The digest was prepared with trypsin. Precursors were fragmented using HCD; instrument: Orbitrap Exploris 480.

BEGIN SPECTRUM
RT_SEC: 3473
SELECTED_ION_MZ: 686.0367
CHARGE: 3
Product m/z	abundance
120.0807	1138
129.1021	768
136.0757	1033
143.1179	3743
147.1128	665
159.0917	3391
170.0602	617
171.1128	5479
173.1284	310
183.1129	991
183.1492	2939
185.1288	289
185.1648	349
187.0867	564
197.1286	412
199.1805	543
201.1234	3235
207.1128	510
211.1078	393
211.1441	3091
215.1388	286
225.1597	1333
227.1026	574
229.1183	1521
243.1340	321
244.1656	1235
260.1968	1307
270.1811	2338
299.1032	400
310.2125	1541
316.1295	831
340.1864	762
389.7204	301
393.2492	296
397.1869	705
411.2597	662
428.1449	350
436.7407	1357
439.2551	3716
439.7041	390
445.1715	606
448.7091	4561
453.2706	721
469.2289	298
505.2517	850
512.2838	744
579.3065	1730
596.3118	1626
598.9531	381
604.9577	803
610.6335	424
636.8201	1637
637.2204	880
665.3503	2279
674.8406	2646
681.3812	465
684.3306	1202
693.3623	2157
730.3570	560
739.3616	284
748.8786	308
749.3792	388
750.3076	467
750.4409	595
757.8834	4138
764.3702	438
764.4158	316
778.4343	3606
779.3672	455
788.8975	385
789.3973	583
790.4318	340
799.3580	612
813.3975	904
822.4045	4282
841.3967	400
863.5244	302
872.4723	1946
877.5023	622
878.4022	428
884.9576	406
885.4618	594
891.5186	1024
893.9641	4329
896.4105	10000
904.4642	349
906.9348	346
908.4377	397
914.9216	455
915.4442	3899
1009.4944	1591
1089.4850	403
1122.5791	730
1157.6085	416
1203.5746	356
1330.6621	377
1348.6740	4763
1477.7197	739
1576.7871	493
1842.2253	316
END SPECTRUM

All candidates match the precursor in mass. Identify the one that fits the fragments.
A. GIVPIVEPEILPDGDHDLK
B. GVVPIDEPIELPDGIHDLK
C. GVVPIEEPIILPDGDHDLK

Answer: A
Count the b and y ions that match: 19 for A, 3 for B and 10 for C.

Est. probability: 99%
Annotated peaks:
- y1-H2O, 129.10
- a2, 143.12
- y1, 147.11
- b2, 171.11
- y2, 260.20
- b3, 270.18
- int(IVP), 310.21
- int(PEI), 340.19
- int(PIVE), 439.26
- y8-H2O^2, 439.70
- y8^2, 448.71
- int(PEIL), 453.27
- int(EPEI), 469.23
- y9^2, 505.25
- y4, 512.28
- y16^3, 596.31
- int(PDGDHD), 637.22
- int(PIVEPE), 665.35
- y12^2, 674.84
- y6, 684.33
- y13-H2O^2, 730.36
- y13^2, 739.36
- y14^2, 788.90
- y14^2 13C, 789.40
- y7, 799.36
- y8-H2O, 878.40
- y16-H2O^2, 884.96
- y16-H2O^2 13C, 885.46
- y16^2, 893.96
- y8, 896.41
- y9, 1009.49
- y10, 1122.58
- y12-H2O, 1330.66
- y12, 1348.67
- y13, 1477.72
- y14, 1576.79